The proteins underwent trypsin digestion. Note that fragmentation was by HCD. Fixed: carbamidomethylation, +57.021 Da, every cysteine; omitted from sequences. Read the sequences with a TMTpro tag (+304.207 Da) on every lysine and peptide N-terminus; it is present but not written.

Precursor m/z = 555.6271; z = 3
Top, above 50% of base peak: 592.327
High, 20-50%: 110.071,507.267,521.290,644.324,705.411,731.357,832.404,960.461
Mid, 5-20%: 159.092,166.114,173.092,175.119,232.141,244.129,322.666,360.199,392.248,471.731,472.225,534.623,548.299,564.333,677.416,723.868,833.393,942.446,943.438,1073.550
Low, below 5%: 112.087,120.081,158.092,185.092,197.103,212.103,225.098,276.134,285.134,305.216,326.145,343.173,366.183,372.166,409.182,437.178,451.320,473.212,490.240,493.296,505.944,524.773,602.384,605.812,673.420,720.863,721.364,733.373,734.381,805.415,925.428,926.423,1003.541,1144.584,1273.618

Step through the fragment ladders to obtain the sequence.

The precursor ion (m/z 555.6271, charge 3+) has a neutral mass of 1663.859 Da.

y ladder as read from the C-terminus, with water plus a proton (19.018) as the base:
y1 175.119: +156.101 = R
y2 232.141: +57.022 = G
y3 360.199: +128.058 = Q
y4 507.267: +147.068 = F
y5 644.324: +137.057 = H
y6 731.357: +87.033 = S
y7 832.404: +101.047 = T
y8 960.461: +128.057 = Q
y9 1073.550: +113.089 = L/I
y10 1144.584: +71.034 = A
y11 1273.618: +129.034 = E
What remains between the final y ion and the whole peptide (MH+)? 391.25 = S with the terminal +304.21

For the b series, read from the N-terminus and start from a proton (1.007):
b1 392.248: +391.241 = S with the terminal +304.21
b2 521.290: +129.042 = E
b3 592.327: +71.037 = A
b4 705.411: +113.084 = L/I

Spectrum assigned to SEAIQTSHFQGR (calc. 1663.860 Da). The masses do not tell L from I, so that choice is not read from the ladders.

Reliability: 0.99
Ion assignments: 110.071: imm. H, 112.087: imm. R-NH3, 120.081: imm. F, 158.092: y1-NH3, 175.119: y1, 197.103: internal SH-CO, 225.098: internal SH, 232.141: y2, 276.134: internal FQ, 285.134: internal HF, 305.216: whole tag, 322.666: y5^2, 326.145: internal TSH, 343.173: y3-NH3, 360.199: y3, 366.183: y6^2, 372.166: internal SHF, 392.248: b1, 471.731: y8-H2O^2, 472.225: y8-NH3^2, 473.212: internal TSHF, 490.240: y4-NH3, 493.296: a2, 507.267: y4, 521.290: b2, 564.333: a3, 592.327: b3, 644.324: y5, 677.416: a4, 705.411: b4, 731.357: y6, 832.404: y7, 942.446: y8-H2O, 943.438: y8-NH3, 960.461: y8, 1003.541: b7-H2O, 1073.550: y9, 1144.584: y10, 1273.618: y11